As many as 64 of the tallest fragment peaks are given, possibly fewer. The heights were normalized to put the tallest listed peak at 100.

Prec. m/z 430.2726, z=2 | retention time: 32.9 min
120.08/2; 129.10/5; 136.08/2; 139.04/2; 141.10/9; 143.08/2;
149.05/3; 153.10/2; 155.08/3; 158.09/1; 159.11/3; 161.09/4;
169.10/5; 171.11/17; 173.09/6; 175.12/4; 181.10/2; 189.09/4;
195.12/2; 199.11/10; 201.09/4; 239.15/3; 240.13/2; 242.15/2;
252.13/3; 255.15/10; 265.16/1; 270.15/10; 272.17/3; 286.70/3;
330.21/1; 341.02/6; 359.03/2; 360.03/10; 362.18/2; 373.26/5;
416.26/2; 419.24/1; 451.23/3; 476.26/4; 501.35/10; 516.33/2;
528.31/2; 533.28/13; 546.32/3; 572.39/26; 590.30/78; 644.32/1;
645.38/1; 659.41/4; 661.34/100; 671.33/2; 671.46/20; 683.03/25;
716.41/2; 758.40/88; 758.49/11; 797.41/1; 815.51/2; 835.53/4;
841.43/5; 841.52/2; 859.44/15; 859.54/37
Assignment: TSVAKVVR - confident
PTMs: none | Share of listed intensity explained: 22% | Backbone bonds with an ion: 6 of 7 | From protein: Interferon alpha-inducible protein 27, mitochondrial (IFI27, P40305) | Position in protein: 12-19 | Organism: Homo sapiens | Order not shown by the fragments: none
Interpreted peaks:
mz,ion
158.09,y1-NH3
161.09,a2
175.12,y1
189.09,b2
270.15,b3-H2O
286.70,y5++
373.26,y3
501.35,y4
572.39,y5
671.46,y6
758.49,y7
859.54,parent
Probably co-isolated: TPAGGGFPR, charge 2, m/z 430.23; its peaks: b2 199.11, y2 272.17, y3 419.24, y4 476.26, y5 533.28, y6 590.30, y7 661.34, y8 758.40

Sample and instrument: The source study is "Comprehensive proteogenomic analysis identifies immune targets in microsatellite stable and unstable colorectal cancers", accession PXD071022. Sample: Homo sapiens. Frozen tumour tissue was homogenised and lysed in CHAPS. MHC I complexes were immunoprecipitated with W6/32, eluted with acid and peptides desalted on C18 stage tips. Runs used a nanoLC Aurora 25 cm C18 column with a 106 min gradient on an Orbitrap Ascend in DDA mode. Experimental condition: material: primary tumor tissue (colon); clinical group: colorectal adenocarcinoma; extract: HLA class I peptides (W6/32 immunoprecipitation). The analysis was done without digesting the sample with a protease. Instrument used: Orbitrap Ascend.